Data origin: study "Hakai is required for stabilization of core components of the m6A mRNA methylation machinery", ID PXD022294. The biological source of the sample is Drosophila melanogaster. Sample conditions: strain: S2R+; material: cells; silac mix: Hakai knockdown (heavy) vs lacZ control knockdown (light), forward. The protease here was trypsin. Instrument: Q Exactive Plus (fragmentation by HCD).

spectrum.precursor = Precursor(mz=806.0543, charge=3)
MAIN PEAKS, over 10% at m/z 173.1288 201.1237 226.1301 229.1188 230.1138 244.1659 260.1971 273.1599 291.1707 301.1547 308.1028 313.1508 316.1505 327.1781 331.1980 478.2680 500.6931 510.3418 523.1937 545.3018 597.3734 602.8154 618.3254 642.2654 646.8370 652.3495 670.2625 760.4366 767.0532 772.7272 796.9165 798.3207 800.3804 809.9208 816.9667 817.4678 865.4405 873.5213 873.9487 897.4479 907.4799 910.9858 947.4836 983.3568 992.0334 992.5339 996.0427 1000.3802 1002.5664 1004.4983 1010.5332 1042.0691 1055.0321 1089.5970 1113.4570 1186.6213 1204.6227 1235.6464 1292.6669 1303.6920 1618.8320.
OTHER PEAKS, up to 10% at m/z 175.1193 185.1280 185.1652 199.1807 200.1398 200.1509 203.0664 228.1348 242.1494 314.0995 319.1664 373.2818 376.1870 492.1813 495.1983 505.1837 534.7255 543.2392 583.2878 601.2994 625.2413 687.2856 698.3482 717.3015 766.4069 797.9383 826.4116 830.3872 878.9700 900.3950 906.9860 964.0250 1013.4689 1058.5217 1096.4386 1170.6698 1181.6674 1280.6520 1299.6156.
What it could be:
  RC[Trioxidation]TNFQSDIVDSEIYSHLLK 85%
Formula: C103H162N28O37S | Calculated monoisotopic mass: 2415.1376 Da | Mass error: +1.4 ppm | Matched intensity: 53% | Observed mass: 2415.141 Da | Order not shown by the fragments: R1-C2, L19-K20
Fragment annotation: 260.1971: y2; 373.2818: y3; 510.3418: y4; 597.3734: y5; 760.4366: y6; 873.5213: y7; 1002.5664: y8; 1089.5970: y9; 545.3018: y9^2; 1204.6227: y10; 602.8154: y10^2; 1303.6920: y11; 652.3495: y11^2; 766.4069: y13^2; 1618.8320: y14; 809.9208: y14^2; 873.9487: y15^2; 947.4836: y16^2; 1004.4983: y17^2; 1055.0321: y18^2; 308.1028: b2; 523.1937: b4; 670.2625: b5; 798.3207: b6; 1000.3802: b8; 500.6931: b8^2; 1113.4570: b9; 1186.6213: y10-H2O; 865.4405: y15-NH3^2; 505.1837: b4-H2O; 983.3568: b8-NH3; 492.1813: b8-NH3^2; 1096.4386: b9-NH3; 495.1983: a4; 642.2654: a5; 800.3804: precursor-NH3^3; 201.1237: internal-DI-CO; 203.0664: internal-SD; 229.1188: internal-DI; 316.1505: internal-SDI